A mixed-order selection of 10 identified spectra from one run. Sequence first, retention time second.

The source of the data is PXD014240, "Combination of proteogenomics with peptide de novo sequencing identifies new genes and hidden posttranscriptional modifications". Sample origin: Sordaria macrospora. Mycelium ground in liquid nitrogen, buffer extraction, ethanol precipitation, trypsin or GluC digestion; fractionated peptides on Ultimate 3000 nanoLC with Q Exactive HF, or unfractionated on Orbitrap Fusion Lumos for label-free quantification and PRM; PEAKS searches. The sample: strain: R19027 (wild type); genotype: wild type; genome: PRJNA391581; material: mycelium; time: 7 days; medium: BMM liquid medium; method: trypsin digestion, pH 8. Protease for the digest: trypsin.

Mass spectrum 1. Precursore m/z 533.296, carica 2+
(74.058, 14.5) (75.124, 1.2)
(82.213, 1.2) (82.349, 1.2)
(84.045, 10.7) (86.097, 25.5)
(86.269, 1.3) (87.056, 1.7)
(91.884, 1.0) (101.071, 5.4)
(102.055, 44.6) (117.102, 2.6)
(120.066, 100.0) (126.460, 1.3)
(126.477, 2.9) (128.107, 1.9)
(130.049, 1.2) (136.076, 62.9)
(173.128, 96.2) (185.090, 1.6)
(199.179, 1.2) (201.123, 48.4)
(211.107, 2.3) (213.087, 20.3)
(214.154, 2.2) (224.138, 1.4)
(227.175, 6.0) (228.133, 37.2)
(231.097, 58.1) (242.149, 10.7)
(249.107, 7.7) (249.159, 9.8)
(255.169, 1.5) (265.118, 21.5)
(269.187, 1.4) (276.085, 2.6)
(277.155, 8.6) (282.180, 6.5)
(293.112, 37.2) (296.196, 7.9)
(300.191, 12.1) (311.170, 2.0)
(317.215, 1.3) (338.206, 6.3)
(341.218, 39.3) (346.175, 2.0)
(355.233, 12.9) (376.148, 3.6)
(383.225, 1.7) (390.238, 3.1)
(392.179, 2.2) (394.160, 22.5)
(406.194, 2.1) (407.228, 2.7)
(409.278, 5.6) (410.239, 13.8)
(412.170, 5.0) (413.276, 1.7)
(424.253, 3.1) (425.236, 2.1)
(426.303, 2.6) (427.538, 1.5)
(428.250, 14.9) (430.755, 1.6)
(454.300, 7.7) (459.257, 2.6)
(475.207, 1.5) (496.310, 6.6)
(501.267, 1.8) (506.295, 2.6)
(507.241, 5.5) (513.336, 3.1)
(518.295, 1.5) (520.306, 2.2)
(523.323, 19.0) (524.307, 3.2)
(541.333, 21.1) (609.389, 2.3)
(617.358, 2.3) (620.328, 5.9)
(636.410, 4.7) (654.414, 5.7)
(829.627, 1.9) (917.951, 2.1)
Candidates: {"SIVQLLYET": "99%"}
Ions assigned:
120.07 → y1
249.11 → y2
412.17 → y3
201.12 → b2
300.19 → b3
428.25 → b4
541.33 → b5
654.41 → b6
102.06 → y1-18
231.10 → y2-18
394.16 → y3-18
507.24 → y4-18
620.33 → y5-18
282.18 → b3-18
410.24 → b4-18
523.32 → b5-18
524.31 → b5-17
636.41 → b6-18
173.13 → a2
513.34 → a5
199.18 → internal LL-28
214.15 → internal QL-28
227.18 → internal LL
228.13 → internal VQ
242.15 → internal QL
249.16 → internal LY-28
265.12 → internal YE-28
277.16 → internal LY
293.11 → internal YE
341.22 → internal IVQ
355.23 → internal QLL
390.24 → internal LLY
406.19 → internal LYE
454.30 → internal IVQL
518.30 → internal QLLY
74.06 → imm T
84.05 → imm E-18
86.10 → imm L/I
101.07 → imm Q
136.08 → imm Y
RT (min): 82.6

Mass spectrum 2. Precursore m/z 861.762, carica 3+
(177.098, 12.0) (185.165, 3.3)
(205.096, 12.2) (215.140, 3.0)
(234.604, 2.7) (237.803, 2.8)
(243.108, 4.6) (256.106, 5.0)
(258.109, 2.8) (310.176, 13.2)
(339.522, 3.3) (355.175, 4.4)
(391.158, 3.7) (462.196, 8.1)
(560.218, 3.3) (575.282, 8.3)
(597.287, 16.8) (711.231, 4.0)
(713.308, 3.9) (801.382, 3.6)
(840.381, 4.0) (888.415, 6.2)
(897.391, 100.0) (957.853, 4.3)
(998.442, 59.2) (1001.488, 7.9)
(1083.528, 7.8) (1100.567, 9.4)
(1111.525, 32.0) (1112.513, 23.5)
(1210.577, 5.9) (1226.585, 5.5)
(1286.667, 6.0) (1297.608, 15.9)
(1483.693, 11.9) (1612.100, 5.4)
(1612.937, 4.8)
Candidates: {"GFADAIANQLVWSVITGQDSAEYK": "99%"}
Ions assigned:
310.18 → y2
597.29 → y5
840.38 → y7
897.39 → y8
998.44 → y9
1111.53 → y10
1210.58 → y11
1297.61 → y12
1483.69 → y13
205.10 → b2
391.16 → b4
462.20 → b5
575.28 → b6
888.42 → b9
1001.49 → b10
1100.57 → b11
1286.67 → b12
1083.53 → b11-17
215.14 → internal IT
243.11 → internal NQ
258.11 → internal ADA
RT (min): 116.7

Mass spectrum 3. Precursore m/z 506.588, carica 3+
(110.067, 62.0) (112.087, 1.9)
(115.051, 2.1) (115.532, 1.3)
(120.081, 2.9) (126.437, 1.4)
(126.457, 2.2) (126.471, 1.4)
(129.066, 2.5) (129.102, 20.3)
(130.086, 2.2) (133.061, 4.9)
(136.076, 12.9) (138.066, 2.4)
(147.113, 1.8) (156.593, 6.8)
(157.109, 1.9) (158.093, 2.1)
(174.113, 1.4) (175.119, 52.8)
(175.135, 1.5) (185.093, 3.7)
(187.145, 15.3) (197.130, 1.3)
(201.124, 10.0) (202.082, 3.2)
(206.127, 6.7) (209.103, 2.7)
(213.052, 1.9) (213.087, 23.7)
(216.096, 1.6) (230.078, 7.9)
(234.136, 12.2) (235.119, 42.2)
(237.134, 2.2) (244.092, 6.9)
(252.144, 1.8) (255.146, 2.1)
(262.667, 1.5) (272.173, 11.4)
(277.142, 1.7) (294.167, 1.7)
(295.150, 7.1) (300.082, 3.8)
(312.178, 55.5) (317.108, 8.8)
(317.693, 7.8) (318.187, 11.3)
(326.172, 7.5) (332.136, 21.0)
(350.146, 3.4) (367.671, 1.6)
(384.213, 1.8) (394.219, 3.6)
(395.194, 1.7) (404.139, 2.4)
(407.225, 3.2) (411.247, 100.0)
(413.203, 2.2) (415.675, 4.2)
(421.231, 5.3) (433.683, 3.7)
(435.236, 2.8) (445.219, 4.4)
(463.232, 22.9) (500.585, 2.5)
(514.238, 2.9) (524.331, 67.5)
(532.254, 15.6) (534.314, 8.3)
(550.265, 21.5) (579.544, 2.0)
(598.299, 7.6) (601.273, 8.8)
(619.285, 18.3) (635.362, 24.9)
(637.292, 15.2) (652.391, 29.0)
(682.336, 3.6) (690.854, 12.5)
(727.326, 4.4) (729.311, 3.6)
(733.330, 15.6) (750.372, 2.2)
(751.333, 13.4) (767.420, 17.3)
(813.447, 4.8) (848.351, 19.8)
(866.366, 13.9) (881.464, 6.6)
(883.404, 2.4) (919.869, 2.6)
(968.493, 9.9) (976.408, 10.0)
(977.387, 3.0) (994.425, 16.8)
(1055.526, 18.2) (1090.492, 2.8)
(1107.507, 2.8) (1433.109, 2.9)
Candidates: {"HPDLSSNDQLVHR": "99%"}
Ions assigned:
175.12 → y1
312.18 → y2
156.59 → y2(2+)
411.25 → y3
206.13 → y3(2+)
524.33 → y4
262.67 → y4(2+)
652.39 → y5
767.42 → y6
384.21 → y6(2+)
881.46 → y7
968.49 → y8
1055.53 → y9
690.85 → y12(2+)
235.12 → b2
350.15 → b3
463.23 → b4
550.27 → b5
637.29 → b6
751.33 → b7
866.37 → b8
433.68 → b8(2+)
994.43 → b9
1107.51 → b10
157.11 → y1-18
158.09 → y1-17
294.17 → y2-18
295.15 → y2-17
394.22 → y3-17
635.36 → y5-17
318.19 → y5-17(2+)
682.34 → y12-17(2+)
332.14 → b3-18
445.22 → b4-18
532.25 → b5-18
619.29 → b6-18
733.33 → b7-18
848.35 → b8-18
976.41 → b9-18
1090.49 → b10-17
435.24 → a4
500.59 → prec-18(3+)
185.09 → internal PD-28
201.12 → internal LS
202.08 → internal SN
213.09 → internal PD
230.08 → internal ND
237.13 → internal VH
244.09 → internal DQ
317.11 → internal SND
326.17 → internal PDL
404.14 → internal SSND
413.20 → internal PDLS
112.09 → imm R-17
RT (min): 16.1

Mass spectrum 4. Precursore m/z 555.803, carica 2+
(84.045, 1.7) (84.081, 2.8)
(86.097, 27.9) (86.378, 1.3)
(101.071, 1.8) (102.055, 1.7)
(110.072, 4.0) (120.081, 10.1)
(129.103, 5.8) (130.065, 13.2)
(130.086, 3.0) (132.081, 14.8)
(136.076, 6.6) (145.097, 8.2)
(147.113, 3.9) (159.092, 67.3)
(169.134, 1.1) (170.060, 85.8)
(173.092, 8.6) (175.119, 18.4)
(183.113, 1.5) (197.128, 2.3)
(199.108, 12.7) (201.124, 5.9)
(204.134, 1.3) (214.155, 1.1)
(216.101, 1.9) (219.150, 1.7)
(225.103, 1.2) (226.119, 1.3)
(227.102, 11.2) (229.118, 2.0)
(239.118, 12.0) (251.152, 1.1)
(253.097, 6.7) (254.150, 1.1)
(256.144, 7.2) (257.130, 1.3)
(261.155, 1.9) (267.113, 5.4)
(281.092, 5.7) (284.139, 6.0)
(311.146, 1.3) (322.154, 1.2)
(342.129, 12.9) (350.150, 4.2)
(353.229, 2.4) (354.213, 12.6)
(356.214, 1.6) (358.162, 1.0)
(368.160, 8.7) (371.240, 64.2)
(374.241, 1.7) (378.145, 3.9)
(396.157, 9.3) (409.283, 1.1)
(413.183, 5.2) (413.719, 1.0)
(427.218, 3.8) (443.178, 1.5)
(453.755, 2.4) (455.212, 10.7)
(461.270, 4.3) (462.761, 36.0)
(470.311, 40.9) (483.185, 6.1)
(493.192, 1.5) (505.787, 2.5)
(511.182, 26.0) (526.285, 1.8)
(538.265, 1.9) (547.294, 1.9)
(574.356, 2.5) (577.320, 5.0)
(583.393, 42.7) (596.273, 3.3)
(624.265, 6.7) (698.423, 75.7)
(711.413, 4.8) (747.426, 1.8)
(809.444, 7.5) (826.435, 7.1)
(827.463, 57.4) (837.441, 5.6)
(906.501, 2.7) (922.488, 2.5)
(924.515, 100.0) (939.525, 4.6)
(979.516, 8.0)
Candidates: {"WPEDLVPVR": "99%"}
Ions assigned:
175.12 → y1
371.24 → y3
470.31 → y4
583.39 → y5
698.42 → y6
827.46 → y7
924.52 → y8
462.76 → y8(2+)
284.14 → b2
413.18 → b3
353.23 → y3-18
354.21 → y3-17
809.44 → y7-18
906.50 → y8-18
453.76 → y8-18(2+)
256.14 → a2
169.13 → internal VP-28
197.13 → internal VP
199.11 → internal PE-28
201.12 → internal DL-28
227.10 → internal PE
229.12 → internal DL
342.13 → internal PED
358.16 → internal EDL
409.28 → internal LVPV
455.21 → internal PEDL
84.05 → imm E-18
86.10 → imm L/I
102.06 → imm E
159.09 → imm W
RT (min): 59.4

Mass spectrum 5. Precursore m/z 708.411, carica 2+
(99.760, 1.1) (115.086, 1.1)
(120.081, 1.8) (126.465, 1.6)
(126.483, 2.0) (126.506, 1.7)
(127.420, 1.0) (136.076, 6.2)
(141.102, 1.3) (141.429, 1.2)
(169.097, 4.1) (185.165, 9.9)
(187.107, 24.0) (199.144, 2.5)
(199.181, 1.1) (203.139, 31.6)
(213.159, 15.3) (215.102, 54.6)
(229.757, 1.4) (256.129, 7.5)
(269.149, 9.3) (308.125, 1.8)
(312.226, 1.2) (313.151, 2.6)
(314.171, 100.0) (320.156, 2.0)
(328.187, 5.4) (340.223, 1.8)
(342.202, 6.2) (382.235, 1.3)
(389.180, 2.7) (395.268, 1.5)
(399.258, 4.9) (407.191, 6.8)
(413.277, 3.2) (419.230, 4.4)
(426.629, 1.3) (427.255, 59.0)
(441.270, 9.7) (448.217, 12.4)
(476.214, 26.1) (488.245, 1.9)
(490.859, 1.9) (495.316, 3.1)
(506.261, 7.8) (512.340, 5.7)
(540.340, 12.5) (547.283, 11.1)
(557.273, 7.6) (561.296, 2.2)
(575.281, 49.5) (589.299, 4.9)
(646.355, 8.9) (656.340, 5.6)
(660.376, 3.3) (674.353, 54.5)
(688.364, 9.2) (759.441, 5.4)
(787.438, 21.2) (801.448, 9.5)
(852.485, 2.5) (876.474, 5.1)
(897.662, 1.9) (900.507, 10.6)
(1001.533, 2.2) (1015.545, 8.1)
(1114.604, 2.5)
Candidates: {"DVVLLPASGYVVIA": "99%"}
Ions assigned:
203.14 → y2
876.47 → y9
215.10 → b2
314.17 → b3
427.26 → b4
540.34 → b5
852.49 → b9
1015.55 → b10
1114.60 → b11
187.11 → a2
399.26 → a4
512.34 → a5
141.10 → internal PA-28
169.10 → internal PA
185.17 → internal VL-28
199.14 → internal VV
213.16 → internal VL
256.13 → internal PAS
308.13 → internal SGY
312.23 → internal VVL
313.15 → internal PASG
407.19 → internal SGYV
419.23 → internal GYVV
476.21 → internal PASGY
575.28 → internal PASGYV
136.08 → imm Y
RT (min): 111.5

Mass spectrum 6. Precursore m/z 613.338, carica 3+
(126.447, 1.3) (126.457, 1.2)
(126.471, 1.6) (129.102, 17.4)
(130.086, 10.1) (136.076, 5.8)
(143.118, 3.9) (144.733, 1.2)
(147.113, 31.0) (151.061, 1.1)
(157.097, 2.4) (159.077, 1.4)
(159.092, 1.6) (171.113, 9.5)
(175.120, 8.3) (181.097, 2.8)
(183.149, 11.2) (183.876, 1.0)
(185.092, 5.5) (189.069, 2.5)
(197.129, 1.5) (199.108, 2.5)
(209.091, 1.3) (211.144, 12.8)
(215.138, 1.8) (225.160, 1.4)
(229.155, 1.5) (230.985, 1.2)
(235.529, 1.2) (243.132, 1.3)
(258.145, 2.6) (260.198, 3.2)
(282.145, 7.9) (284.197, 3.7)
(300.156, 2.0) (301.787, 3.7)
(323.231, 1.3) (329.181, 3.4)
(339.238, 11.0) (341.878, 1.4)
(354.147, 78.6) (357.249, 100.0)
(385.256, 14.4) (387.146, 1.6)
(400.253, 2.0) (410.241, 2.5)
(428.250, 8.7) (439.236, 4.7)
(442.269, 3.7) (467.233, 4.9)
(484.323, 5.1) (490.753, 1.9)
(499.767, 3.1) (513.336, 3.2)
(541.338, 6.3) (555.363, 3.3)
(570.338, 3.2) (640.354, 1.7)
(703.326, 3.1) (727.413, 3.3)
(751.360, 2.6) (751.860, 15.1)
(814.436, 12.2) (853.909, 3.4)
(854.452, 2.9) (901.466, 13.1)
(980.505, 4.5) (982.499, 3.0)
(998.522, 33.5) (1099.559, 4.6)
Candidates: {"VAITGVPTTPSSN[+0.9840]GAVPLR": "95%"}
Ions assigned:
175.12 → y1
385.26 → y3
484.32 → y4
555.36 → y5
727.41 → y7
814.44 → y8
901.47 → y9
998.52 → y10
499.77 → y10(2+)
1099.56 → y11
171.11 → b2
284.20 → b3
442.27 → b5
541.34 → b6
980.51 → y10-18
490.75 → y10-18(2+)
143.12 → a2
513.34 → a6
258.15 → internal TGV
282.15 → internal PTT-18
300.16 → internal PTT
RT (min): 58.8

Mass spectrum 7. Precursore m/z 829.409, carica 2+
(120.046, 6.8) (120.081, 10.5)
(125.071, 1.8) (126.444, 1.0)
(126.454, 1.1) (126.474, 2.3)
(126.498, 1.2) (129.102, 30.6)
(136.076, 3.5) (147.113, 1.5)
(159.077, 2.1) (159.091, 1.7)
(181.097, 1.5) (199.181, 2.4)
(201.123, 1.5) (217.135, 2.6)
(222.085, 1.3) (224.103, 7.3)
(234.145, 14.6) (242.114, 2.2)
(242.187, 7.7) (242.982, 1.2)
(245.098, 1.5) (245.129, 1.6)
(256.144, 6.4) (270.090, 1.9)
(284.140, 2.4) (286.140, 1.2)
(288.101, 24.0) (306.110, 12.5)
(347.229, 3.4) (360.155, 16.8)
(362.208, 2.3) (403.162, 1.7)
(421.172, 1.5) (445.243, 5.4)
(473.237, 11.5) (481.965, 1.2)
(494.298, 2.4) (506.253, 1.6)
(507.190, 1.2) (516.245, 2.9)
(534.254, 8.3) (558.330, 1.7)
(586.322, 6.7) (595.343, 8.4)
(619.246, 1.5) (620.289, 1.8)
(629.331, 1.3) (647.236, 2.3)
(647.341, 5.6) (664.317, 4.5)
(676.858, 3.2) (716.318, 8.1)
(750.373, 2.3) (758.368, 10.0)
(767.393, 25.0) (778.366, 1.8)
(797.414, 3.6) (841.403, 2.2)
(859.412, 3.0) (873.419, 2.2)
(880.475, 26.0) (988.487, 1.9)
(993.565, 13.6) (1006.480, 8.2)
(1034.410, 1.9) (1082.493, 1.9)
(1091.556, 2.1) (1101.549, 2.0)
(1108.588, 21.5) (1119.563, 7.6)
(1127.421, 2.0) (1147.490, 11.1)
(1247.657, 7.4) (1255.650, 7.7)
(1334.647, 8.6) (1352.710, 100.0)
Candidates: {"GTM[+15.9949]PFDILGDTFLKS": "99%"}
Ions assigned:
234.15 → y2
347.23 → y3
494.30 → y4
595.34 → y5
767.39 → y7
880.48 → y8
993.57 → y9
1108.59 → y10
1255.65 → y11
1352.71 → y12
676.86 → y12(2+)
750.37 → y13(2+)
159.08 → b2
306.11 → b3
403.16 → b4
1091.56 → y10-17
242.11 → b3-64
288.10 → b3-18
873.42 → b8-18
797.41 → prec-64(2+)
217.14 → internal PF-28
242.19 → internal LK
245.13 → internal PF
286.14 → internal LGD
360.16 → internal PFD
362.21 → internal TFL
421.17 → internal GDTF
473.24 → internal PFDI
507.19 → internal M[+15.9949]PFD
586.32 → internal PFDIL
120.08 → imm F
RT (min): 87.3

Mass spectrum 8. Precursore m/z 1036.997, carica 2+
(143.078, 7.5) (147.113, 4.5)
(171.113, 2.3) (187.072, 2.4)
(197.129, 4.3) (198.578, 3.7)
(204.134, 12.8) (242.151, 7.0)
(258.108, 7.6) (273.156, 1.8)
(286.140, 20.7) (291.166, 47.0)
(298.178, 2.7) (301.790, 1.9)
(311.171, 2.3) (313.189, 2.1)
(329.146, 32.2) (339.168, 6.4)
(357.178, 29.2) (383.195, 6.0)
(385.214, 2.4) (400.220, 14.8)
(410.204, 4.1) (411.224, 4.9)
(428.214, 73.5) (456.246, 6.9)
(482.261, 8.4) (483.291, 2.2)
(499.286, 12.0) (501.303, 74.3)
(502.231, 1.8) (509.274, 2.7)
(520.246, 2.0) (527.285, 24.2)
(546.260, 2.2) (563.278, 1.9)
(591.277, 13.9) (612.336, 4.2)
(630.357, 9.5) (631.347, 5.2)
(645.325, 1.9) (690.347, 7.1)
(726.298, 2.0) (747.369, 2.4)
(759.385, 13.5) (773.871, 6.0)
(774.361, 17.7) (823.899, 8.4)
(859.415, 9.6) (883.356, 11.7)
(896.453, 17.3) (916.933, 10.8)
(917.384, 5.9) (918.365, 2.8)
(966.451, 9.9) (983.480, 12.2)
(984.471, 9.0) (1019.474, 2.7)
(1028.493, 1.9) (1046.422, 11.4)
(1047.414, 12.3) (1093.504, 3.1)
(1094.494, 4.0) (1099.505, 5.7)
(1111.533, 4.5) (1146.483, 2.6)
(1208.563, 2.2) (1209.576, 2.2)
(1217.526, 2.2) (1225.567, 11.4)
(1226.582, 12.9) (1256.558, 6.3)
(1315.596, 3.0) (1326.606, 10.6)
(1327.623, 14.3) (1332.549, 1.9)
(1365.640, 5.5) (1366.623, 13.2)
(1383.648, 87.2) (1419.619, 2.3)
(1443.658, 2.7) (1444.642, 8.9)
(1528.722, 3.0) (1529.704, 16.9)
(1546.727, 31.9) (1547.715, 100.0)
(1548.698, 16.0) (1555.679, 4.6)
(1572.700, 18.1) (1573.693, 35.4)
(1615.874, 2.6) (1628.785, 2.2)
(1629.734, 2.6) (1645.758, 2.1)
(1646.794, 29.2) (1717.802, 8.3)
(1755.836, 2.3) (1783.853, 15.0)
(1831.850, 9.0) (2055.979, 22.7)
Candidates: {"AAVN[+0.9840]AVYGTNQSHEEPISGK": "98%"}
Ions assigned:
147.11 → y1
204.13 → y2
291.17 → y3
501.30 → y5
630.36 → y6
759.39 → y7
896.45 → y8
983.48 → y9
1111.53 → y10
1225.57 → y11
1326.61 → y12
1383.65 → y13
1546.73 → y14
773.87 → y14(2+)
1645.76 → y15
1831.85 → y17
242.15 → b3
357.18 → b4
428.21 → b5
527.29 → b6
690.35 → b7
747.37 → b8
1443.66 → b14
1572.70 → b15
273.16 → y3-18
483.29 → y5-18
612.34 → y6-18
966.45 → y9-17
1094.49 → y10-17
1208.56 → y11-17
1365.64 → y13-18
1366.62 → y13-17
1528.72 → y14-18
1529.70 → y14-17
1628.79 → y15-17
339.17 → b4-18
410.20 → b5-18
509.27 → b6-18
1555.68 → b15-17
400.22 → a5
499.29 → a6
1028.49 → prec-17(2+)
171.11 → internal AV
187.07 → internal N[+0.9840]A
286.14 → internal AVN[+0.9840]
298.18 → internal PIS
1209.58 → y11-17+i
1226.58 → y11+i
RT (min): 27.8

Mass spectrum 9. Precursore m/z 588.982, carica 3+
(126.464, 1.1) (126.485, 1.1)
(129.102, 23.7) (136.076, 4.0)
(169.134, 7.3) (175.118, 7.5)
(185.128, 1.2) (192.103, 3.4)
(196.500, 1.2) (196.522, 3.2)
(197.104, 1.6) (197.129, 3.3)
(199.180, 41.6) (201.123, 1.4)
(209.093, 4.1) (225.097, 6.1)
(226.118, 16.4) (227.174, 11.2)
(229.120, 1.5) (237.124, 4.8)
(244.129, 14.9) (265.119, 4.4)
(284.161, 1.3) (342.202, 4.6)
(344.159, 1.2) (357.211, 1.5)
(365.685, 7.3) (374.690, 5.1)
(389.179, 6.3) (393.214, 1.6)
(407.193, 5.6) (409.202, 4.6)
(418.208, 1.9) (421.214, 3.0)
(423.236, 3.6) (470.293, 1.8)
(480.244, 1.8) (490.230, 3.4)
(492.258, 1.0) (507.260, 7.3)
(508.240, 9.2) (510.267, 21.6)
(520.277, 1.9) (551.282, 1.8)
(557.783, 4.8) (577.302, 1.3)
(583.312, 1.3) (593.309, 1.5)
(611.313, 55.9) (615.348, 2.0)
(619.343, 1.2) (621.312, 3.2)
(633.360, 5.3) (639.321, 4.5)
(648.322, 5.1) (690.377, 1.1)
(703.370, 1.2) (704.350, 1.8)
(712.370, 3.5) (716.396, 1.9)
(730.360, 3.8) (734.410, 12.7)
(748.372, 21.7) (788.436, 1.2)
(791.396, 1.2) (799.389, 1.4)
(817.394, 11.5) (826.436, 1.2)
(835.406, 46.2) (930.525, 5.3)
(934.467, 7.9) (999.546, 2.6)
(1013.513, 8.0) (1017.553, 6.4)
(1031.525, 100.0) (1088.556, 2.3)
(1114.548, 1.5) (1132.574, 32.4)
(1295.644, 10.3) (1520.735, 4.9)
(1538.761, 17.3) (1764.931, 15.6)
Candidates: {"LLDKYTPVSHTSTFR": "99%"}
Ions assigned:
175.12 → y1
423.24 → y3
510.27 → y4
611.31 → y5
748.37 → y6
374.69 → y6(2+)
835.41 → y7
418.21 → y7(2+)
934.47 → y8
1031.53 → y9
1132.57 → y10
1295.64 → y11
648.32 → y11(2+)
712.37 → y12(2+)
1538.76 → y13
551.28 → y14(3+)
227.17 → b2
342.20 → b3
470.29 → b4
633.36 → b5
734.41 → b6
930.53 → b8
1017.55 → b9
492.26 → y4-18
593.31 → y5-18
730.36 → y6-18
365.69 → y6-18(2+)
817.39 → y7-18
409.20 → y7-18(2+)
1013.51 → y9-18
507.26 → y9-18(2+)
557.78 → y10-18(2+)
639.32 → y11-18(2+)
703.37 → y12-18(2+)
1520.74 → y13-18
615.35 → b5-18
716.40 → b6-18
999.55 → b9-18
199.18 → a2
1764.93 → prec
169.13 → internal PV-28
197.10 → internal SH-28
197.13 → internal PV
201.12 → internal LD-28
225.10 → internal SH
229.12 → internal LD
237.12 → internal YT-28
244.13 → internal DK
265.12 → internal YT
284.16 → internal PVS
357.21 → internal LDK
393.21 → internal KYT
407.19 → internal DKY
508.24 → internal DKYT
520.28 → internal LDKY
136.08 → imm Y
RT (min): 30.5

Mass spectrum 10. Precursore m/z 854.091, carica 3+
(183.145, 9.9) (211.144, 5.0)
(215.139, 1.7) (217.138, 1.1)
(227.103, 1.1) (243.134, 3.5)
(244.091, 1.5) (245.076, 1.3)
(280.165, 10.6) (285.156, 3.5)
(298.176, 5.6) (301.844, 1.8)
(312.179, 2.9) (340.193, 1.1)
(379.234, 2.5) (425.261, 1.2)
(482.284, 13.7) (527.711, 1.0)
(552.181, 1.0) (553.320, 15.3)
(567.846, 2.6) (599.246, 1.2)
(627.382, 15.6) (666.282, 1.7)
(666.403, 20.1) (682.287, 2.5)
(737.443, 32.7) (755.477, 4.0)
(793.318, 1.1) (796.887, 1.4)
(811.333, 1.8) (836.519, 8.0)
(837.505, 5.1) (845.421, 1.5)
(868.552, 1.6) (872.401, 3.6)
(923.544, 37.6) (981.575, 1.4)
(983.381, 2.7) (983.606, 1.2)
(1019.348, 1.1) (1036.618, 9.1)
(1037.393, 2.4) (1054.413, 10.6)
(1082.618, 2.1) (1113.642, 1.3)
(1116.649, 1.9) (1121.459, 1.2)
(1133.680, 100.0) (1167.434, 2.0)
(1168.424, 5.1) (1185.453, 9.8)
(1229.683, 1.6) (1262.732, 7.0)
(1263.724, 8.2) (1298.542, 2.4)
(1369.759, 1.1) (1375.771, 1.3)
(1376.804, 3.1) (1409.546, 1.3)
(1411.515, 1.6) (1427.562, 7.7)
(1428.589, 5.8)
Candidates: {"IGNM[+15.9949]SYEN[+0.9840]GAMLEPLSVALAGLHR": "95%"}
Ions assigned:
312.18 → y2
425.26 → y3
482.28 → y4
553.32 → y5
666.40 → y6
737.44 → y7
836.52 → y8
923.54 → y9
1036.62 → y10
1133.68 → y11
1262.73 → y12
285.16 → b3
682.29 → b6
811.33 → b7
983.38 → b9
1054.41 → b10
1185.45 → b11
1298.54 → b12
1427.56 → b13
1116.65 → y11-17
793.32 → b7-18
1037.39 → b10-17
1121.46 → b11-64
1167.43 → b11-18
1168.42 → b11-17
211.14 → internal PL
215.14 → internal LE-28
227.10 → internal EP
243.13 → internal LE
244.09 → internal N[+0.9840]GA
245.08 → internal EN[+0.9840]
280.17 → internal PLS-18
298.18 → internal PLS
1263.72 → y12+i
RT (min): 89.1